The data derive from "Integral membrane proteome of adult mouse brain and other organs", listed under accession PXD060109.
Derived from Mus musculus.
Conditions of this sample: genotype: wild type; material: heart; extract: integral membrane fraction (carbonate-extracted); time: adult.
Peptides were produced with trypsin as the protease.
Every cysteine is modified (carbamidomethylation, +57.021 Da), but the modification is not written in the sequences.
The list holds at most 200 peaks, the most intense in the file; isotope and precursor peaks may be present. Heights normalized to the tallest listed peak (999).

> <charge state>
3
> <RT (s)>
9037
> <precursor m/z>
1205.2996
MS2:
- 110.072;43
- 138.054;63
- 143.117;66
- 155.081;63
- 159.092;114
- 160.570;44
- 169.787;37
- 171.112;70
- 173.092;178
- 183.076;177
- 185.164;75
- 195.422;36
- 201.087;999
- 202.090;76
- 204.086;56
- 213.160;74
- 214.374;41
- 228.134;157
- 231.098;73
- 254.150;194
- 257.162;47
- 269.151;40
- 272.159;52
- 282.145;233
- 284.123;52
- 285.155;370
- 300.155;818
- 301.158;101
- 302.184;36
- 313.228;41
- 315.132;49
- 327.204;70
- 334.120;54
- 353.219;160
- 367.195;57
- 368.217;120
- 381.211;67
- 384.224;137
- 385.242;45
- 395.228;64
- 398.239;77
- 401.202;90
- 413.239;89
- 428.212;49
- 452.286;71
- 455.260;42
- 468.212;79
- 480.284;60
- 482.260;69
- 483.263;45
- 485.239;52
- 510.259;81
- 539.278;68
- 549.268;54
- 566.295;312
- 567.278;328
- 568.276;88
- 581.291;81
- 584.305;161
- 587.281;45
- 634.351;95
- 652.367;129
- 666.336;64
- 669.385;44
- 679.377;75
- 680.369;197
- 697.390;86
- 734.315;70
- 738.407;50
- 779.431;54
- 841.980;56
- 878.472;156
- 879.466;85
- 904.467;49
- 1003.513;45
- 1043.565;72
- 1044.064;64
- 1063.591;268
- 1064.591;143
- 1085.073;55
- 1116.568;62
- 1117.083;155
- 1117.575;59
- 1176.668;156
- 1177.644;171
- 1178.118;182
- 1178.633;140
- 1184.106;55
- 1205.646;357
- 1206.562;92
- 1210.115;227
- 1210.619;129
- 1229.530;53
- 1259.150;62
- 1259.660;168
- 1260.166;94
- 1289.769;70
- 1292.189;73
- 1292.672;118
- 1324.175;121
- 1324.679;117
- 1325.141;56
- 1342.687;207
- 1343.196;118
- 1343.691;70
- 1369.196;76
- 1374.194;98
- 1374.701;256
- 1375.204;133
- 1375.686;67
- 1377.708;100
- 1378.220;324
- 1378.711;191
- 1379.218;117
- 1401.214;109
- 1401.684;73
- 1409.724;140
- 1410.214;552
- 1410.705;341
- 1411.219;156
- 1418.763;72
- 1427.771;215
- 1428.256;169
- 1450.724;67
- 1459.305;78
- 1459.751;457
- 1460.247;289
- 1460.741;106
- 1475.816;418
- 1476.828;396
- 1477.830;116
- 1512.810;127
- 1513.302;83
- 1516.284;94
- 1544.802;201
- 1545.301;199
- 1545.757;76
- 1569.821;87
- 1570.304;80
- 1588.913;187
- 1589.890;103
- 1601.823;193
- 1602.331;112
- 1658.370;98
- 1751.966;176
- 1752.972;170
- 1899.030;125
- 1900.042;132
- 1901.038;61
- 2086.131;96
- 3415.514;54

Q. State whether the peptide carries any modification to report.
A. The answer is yes: oxidation on M14.

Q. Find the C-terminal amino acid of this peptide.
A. Valine, V.

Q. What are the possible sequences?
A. EAVLNGLVATEVWM(+15.99)WFYIGEIIGKRGIVGYDV, 99%

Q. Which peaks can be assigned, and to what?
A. 143.117 (int(AV-28)), 159.092 (W immonium), 171.112 (int(AV)), 173.092 (a2), 183.076 (b2-18), 185.164 (int(VL-28)), 201.087 (b2), 202.090 (b2 13C), 213.160 (int(VL)), 228.134 (int(LN)), 231.098 (int(TE)), 272.159 (a3), 282.145 (b3-18), 285.155 (int(LNG)), 300.155 (b3), 301.158 (b3 13C), 327.204 (int(VLN)), 334.120 (int(WM(+15.99))), 384.224 (int(VLNG)), 385.242 (a4), 395.228 (b4-18), 398.239 (int(AVLN)), 401.202 (int(VATE)), 413.239 (b4), 510.259 (b5-17), 566.295 (b6-18), 567.278 (b6-17), 584.305 (b6), 679.377 (b7-18), 680.369 (b7-17), 697.390 (b7), 738.407 (y14(2+)), 779.431 (b8-17), 878.472 (y8), 1063.591 (y10), 1064.591 (y10 13C), 1116.568 (y19(2+)), 1176.668 (y11), 1259.150 (y21(2+)), 1259.660 (y21(2+) 13C), 1260.166 (y21(2+) 13C2), 1289.769 (y12), 1374.194 (y23(2+)), 1374.701 (y23(2+) 13C), 1375.204 (y23(2+) 13C2), 1377.708 (y24-64(2+)), 1401.214 (y24-17(2+)), 1409.724 (y24(2+)), 1450.724 (y25-17(2+)), 1475.816 (y14), 1476.828 (y14 13C), 1477.830 (y14 13C2), 1588.913 (y15), 1751.966 (y16), 1752.972 (y16 13C), 1899.030 (y17), 1900.042 (y17 13C), 1901.038 (y17 13C2)